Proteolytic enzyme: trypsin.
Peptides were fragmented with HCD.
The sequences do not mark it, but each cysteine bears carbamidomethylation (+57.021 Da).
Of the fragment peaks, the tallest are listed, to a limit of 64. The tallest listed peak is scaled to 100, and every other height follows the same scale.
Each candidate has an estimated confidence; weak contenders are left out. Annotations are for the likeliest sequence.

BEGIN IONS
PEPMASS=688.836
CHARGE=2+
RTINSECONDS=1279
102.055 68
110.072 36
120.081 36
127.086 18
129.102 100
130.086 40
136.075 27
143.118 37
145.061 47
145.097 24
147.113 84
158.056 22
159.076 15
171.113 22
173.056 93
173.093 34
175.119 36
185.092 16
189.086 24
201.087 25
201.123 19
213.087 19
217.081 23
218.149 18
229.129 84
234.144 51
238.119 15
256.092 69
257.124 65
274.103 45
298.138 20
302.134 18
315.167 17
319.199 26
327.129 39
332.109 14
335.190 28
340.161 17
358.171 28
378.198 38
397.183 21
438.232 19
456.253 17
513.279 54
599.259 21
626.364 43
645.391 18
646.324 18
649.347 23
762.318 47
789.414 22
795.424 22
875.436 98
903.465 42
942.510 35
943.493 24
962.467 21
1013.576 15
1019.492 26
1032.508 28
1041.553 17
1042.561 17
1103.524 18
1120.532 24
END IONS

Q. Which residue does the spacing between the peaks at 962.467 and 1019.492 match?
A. Gap of 57.025 observed, consistent with residue mass 57.021 for glycine (G).

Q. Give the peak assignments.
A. 102.06 imm E; 129.10 y1-18; 130.09 y1-17; 147.11 y1; 158.06 b2; 229.13 a3; 234.14 y2; 257.12 b3; 298.14 int. PEA; 315.17 int. GVTG; 340.16 b4-18; 358.17 b4; 378.20 y4; 397.18 b5-18; 438.23 y9^2; 649.35 y7; 875.44 y9; 962.47 y10; 1019.49 y11; 1103.52 y12-17; 1120.53 y12

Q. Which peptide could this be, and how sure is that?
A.
- [+43.0058]-GGVTGSPEASISGSK	99%

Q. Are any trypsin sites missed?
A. Zero missed sites.

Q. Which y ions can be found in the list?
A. y1, y2, y4, y7, y9, y10, y11 and y12.

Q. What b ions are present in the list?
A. b2, b3 and b4.